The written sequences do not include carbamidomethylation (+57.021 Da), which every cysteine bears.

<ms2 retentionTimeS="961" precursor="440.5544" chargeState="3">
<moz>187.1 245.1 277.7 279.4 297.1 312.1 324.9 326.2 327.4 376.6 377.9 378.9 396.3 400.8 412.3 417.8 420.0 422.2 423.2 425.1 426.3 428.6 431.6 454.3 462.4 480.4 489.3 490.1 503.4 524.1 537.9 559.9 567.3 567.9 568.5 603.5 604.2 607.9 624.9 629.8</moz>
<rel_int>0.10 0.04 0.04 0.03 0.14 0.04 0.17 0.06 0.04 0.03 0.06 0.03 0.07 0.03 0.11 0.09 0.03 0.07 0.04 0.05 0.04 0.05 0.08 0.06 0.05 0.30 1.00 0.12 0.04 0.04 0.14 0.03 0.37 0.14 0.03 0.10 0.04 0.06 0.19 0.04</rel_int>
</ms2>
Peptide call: ADGVEFEPEAKK
Est. probability: 90%
PTMs: none
Monoisotopic mass: 1318.6405 Da
Precursor mass error: +0.7 ppm
Matched intensity: 47%
Bond coverage: 3 of 11
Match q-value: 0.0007
Protein: Formate--tetrahydrofolate ligase (fhs_3, A0A1F2PFH9)
Protein positions: 458-469
Taxon: Acetobacterium wieringae
Measured neutral mass: 1318.641 Da
Residues whose order the peaks leave open: G3-V4, E5-K12
Peak assignments: 489.3: y8++; 567.3: y10++; 480.4: y8-H2O++; 624.9: y11++; 187.1: b2

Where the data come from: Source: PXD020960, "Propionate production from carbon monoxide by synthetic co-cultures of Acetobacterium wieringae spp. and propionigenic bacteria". The study's record names Acetobacterium wieringae and Anaerotignum neopropionicum DSM 3847. Sample details: strain: Acetobacterium wieringae strain JM + Anaerotignum neopropionicum DSM 3847; material: cell pellet; treatment: carbon monoxide with 20 mM acetate; medium: basal medium with 1 mM formate, 0.1 g/L yeast extract, 20 mM acetate, CO/N2/CO2 (50:30:20) headspace; time: day 4; extract: SDS lysate, in-gel trypsin digest; fraction: gel slice 2. Digestion protease: trypsin. Acquisition details: instrument LTQ Orbitrap, fragmentation CID. Low-resolution MS/MS; allow 0.5 m/z on fragment masses.